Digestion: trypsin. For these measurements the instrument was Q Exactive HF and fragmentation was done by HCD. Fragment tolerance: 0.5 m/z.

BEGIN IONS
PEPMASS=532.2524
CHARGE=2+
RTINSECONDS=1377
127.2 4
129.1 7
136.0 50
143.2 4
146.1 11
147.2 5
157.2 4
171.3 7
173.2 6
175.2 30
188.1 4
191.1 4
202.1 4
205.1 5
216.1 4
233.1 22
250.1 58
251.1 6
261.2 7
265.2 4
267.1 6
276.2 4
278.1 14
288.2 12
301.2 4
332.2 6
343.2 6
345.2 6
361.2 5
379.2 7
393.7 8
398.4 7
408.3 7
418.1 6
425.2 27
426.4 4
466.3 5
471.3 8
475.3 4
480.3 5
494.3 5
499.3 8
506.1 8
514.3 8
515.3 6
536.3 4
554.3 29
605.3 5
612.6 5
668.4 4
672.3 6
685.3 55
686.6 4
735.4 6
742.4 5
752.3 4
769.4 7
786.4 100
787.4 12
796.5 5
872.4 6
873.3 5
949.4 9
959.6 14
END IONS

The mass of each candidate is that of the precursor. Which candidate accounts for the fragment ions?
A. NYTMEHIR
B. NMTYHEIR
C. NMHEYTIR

Option A, NYTMEHIR. Totals of matched b and y ions: 12 for A, 6 for B and 5 for C.

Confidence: 0.99
Assigned peaks:
136.0 immonium Y
157.2 y1-H2O
175.2 y1
250.1 a2
261.2 b2-NH3
278.1 b2
288.2 y2
343.2 y5(2+)
361.2 b3-H2O
379.2 b3
393.7 y6(2+)
425.2 y3
426.4 y3 13C
536.3 y4-H2O
554.3 y4
668.4 y5-NH3
685.3 y5
769.4 y6-NH3
786.4 y6
787.4 y6 13C
872.4 b7-NH3
949.4 y7